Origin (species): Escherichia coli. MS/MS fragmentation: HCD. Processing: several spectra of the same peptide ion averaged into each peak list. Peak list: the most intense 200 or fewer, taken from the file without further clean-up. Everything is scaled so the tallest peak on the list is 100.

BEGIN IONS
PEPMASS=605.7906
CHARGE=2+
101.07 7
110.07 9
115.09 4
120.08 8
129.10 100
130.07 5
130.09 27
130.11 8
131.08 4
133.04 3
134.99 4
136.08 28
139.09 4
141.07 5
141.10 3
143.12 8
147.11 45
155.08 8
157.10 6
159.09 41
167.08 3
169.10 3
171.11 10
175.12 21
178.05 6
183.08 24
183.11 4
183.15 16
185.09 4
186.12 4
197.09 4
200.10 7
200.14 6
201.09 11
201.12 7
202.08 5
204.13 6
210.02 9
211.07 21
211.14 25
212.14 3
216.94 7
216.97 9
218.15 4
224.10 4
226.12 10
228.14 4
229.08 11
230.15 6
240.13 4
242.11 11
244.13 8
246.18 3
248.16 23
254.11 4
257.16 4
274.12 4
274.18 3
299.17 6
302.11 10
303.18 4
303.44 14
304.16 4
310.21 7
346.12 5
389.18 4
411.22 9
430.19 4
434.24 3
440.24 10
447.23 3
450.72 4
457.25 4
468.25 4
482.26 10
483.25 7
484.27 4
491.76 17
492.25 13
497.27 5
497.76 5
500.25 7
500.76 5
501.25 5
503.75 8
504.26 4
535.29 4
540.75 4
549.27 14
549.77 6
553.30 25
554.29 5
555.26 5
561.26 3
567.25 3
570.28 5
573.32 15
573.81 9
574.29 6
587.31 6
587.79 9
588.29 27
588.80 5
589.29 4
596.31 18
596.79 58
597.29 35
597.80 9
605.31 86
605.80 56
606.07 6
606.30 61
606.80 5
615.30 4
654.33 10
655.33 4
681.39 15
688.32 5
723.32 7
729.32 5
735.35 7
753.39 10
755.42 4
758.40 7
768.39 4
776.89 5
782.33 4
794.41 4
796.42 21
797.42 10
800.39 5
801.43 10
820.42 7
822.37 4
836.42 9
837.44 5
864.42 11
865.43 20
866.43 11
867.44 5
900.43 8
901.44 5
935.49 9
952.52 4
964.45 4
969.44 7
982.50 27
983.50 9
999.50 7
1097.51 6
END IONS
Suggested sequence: (+42.01)-ADWDKAAYTK
Estimated probability: 99%
Mods: acetylation on the N-terminus | Monoisotopic mass: 1209.5666 Da | Protein: Glucose-6-phosphate 1-dehydrogenase (zwf, P0AC53) | Protein positions: 51-60 | Protein's organism: Escherichia coli
Peak annotations: 129.10 [y1-H2O] | 130.09 [y1-NH3] | 130.11 [y1-H2O+i] | 136.08 [imm. Y] | 147.11 [y1] | 159.09 [imm. W] | 201.09 [a2] | 211.07 [b2-H2O] | 229.08 [b2] | 230.15 [y2-H2O] | 248.16 [y2] | 411.22 [y3] | 434.24 [int. KAAY] | 482.26 [y4] | 491.76 [y8²⁺] | 492.25 [y8²⁺+i] | 535.29 [y5-H2O] | 540.75 [y9-NH3²⁺] | 549.27 [y9²⁺] | 549.77 [y9²⁺+i] | 553.30 [y5] | 596.79 [precursor-H2O²⁺] | 597.29 [precursor-H2O²⁺+i] | 597.80 [precursor-H2O²⁺+2i] | 681.39 [y6] | 729.32 [b6] | 796.42 [y7] | 797.42 [y7+i] | 982.50 [y8] | 983.50 [y8+i]